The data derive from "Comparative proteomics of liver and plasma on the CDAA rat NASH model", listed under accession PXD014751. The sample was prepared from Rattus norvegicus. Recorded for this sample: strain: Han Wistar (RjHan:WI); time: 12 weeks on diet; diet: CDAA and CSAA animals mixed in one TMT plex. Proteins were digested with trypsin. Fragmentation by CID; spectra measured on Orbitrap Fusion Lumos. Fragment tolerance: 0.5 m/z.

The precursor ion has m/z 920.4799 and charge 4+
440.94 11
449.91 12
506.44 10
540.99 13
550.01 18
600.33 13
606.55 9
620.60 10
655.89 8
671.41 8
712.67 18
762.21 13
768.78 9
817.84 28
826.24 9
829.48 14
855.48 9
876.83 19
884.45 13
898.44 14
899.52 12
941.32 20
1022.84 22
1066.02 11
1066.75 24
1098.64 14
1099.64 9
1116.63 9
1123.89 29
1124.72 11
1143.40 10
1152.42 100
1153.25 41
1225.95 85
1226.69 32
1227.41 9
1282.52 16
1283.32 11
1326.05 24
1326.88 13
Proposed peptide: (+229.16)-ELQAGTSLSLFGDSYETQVIAHGQGSSK(+229.16)GPR
Certainty: secure, 99%
Modified residues: a TMT 6/10/11-plex tag on the N-terminus and a TMT 6/10/11-plex tag on K28
Formula: C154[13C]8H258N42[15N]2O53
Calculated mass: 3677.9055 Da
Precursor mass error: -4.1 ppm
Backbone bonds with an ion: 17 of 30
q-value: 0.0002
Protein's organism: Rattus norvegicus
Neutral mass: 3677.890 Da
Annotated peaks:
- 600.33: b3
- 620.60: y10^2
- 655.89: y11^2
- 671.41: b4
- 712.67: y12^2
- 762.21: y13^2
- 768.78: y20^3
- 826.24: y14^2
- 829.48: b6
- 855.48: y22^3
- 876.83: y15^2
- 884.45: y23^3
- 898.44: b7-H2O
- 941.32: y16^2
- 1022.84: y17^2
- 1066.02: y18^2
- 1098.64: b9-H2O
- 1099.64: b9-H2O 13C
- 1116.63: b9
- 1123.89: y19^2
- 1152.42: y20^2
- 1225.95: y21^2
- 1282.52: y22^2
- 1326.05: y23^2